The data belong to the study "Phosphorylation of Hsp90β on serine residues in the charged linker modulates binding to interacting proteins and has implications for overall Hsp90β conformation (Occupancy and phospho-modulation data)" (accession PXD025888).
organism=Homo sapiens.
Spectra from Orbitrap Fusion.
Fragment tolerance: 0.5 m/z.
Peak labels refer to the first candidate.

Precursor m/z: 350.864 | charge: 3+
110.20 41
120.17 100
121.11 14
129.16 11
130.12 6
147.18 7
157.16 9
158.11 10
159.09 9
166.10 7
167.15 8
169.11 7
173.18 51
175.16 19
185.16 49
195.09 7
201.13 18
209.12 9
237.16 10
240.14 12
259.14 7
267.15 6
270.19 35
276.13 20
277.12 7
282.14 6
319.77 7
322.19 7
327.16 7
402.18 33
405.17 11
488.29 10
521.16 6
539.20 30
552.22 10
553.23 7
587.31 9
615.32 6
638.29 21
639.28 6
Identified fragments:
y2++	173.18
y1	185.16
H immonium	110.20
y4++	270.19
y3	402.18
y4	539.20
y5	638.29
y1-H2O	167.15
b2-H2O	195.09
y2-H2O	327.16
y5++	319.77
b3-H2O	282.14
y5 M+1	639.28
Possible sequences:
#1 LVSIVHGC[Carbamidomethyl]R[Label:13C(6)15N(4)], probability 0.98
Modifications: carbamidomethylation on C8 and a heavy SILAC label on R9 | Formula: C38[13C]6H77N11[15N]4O12S | Theoretical neutral mass: 1049.5680 Da | Protein match: Extended synaptotagmin-1 (ESYT1, Q9BSJ8) | Residues: 988-996 | Taxon: Homo sapiens | Observed mass: 1049.570 Da | Residues whose order the peaks leave open: L1-I4